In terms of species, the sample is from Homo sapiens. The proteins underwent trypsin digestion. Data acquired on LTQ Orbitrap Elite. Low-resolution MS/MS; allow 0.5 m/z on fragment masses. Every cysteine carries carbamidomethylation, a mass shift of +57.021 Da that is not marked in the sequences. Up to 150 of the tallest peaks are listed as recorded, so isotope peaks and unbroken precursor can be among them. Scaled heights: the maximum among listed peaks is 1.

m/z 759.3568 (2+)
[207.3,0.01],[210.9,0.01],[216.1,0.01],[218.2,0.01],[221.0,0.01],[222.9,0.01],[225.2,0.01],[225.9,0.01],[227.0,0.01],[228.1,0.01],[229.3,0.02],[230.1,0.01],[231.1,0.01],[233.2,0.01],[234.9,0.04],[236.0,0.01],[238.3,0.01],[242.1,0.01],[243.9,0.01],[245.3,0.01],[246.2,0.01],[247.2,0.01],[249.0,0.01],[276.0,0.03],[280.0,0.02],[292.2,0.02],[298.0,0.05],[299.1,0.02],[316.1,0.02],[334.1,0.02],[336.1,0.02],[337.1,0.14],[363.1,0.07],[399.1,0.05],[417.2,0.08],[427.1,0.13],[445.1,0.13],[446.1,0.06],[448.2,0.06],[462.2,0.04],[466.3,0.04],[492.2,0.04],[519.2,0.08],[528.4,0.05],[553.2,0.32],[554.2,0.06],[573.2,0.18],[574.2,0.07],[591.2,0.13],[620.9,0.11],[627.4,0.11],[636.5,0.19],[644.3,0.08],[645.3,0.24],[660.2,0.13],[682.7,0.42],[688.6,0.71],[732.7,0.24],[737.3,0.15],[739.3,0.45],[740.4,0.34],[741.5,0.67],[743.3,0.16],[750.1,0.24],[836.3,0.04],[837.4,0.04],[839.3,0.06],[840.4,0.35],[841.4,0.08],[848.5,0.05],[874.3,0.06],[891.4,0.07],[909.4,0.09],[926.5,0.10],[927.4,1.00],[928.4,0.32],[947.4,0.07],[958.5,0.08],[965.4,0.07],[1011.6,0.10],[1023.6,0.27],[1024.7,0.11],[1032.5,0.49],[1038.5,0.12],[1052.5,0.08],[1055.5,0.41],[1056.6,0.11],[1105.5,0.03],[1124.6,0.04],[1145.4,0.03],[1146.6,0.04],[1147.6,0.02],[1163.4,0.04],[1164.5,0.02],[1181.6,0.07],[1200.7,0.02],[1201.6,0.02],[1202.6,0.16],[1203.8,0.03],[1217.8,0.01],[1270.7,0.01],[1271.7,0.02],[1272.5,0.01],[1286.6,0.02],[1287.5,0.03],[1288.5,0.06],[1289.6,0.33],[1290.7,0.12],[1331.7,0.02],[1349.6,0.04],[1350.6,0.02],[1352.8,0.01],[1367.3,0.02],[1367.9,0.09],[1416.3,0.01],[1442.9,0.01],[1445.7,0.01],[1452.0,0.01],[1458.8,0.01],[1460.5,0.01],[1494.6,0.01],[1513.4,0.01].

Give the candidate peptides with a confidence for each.
EVSFQSTGESEWK[+4.0251]
ID confidence: near certain, 99%

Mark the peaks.
316.1 = b3 | 337.1 = y2 | 445.1 = b4-H2O | 448.2 = y3-H2O | 466.3 = y3 | 519.2 = y9-H2O^2 | 528.4 = y9^2 | 553.2 = y4 | 554.2 = y4 iso1 | 573.2 = b5-H2O | 591.2 = b5 | 636.5 = y11-H2O^2 | 645.3 = y11^2 | 660.2 = b6-H2O | 739.3 = y6 | 750.1 = precursor-H2O^2 | 836.3 = b8 | 840.4 = y7 | 841.4 = y7 iso1 | 909.4 = y8-H2O | 927.4 = y8 | 928.4 = y8 iso1 | 947.4 = b9-H2O | 965.4 = b9 | 1038.5 = y9-NH3 | 1052.5 = b10 | 1055.5 = y9 | 1056.6 = y9 iso1 | 1163.4 = b11-H2O | 1181.6 = b11 | 1202.6 = y10 | 1203.8 = y10 iso1 | 1289.6 = y11 | 1290.7 = y11 iso1 | 1349.6 = b12-H2O